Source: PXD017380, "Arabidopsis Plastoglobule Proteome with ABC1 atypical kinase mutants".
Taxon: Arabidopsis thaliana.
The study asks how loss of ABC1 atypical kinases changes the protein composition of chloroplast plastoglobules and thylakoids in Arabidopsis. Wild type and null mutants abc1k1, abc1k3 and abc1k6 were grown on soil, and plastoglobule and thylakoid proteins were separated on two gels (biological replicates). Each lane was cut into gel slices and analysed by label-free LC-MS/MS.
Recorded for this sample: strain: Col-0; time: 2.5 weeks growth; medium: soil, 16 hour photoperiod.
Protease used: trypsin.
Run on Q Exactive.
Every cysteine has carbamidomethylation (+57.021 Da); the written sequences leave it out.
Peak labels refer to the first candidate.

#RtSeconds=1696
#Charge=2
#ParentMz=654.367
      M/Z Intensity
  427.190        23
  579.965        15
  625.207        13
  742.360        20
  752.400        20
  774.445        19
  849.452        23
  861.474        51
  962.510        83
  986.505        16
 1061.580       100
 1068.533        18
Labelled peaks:
774.445  y7
861.474  y8
962.510  y9
1061.580  y10
Candidates, best first:
1) FVVTSN[Deamidated]GDVLKK, 0.60
Measured neutral mass: 1306.719 Da